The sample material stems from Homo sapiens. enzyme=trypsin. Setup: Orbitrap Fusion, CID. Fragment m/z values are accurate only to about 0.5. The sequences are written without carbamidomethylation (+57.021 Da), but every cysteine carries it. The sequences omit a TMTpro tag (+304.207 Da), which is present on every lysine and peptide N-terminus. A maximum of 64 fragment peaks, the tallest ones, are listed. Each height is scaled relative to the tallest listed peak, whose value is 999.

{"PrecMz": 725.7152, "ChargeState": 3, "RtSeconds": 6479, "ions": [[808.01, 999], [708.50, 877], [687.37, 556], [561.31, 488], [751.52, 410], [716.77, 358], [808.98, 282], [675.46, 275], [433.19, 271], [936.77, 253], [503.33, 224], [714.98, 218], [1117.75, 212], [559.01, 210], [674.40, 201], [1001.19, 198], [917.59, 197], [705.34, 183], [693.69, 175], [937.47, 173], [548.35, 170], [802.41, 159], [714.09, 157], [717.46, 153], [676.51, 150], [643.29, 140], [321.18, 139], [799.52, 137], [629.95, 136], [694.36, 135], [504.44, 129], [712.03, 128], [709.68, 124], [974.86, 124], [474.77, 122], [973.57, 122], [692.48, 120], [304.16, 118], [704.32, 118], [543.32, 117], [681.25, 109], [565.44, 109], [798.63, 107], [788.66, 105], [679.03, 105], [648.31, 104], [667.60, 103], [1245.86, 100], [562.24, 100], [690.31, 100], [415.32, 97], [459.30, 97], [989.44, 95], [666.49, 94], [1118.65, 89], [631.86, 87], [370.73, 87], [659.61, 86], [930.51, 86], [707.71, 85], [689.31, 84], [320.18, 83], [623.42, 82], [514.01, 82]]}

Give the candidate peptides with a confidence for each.
LQELEAEQQQIQEER
Posterior probability: 0.99

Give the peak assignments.
mz,ion
304.16,y2
433.19,y3
543.32,y4-H2O
561.31,y4
562.24,y4 M+1
623.42,b8++
629.95,y10++
674.40,y5
675.46,b3
676.51,b3 M+1
687.37,b9++
694.36,y11++
751.52,b10++
788.66,b4
802.41,y6
808.01,b11++
917.59,b5
930.51,y7
936.77,b13++
1001.19,b14++

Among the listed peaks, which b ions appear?
b3, b4, b5, b8, b9, b10, b11, b13 and b14.

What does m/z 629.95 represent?
m/z 629.95 is assigned as y10++, that is, the last 10 residues (AEQQQIQEER), charge 2+.

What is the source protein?
A-kinase anchor protein 9 (AKAP9, Q99996), residues 1959 to 1973.

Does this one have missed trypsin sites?
None.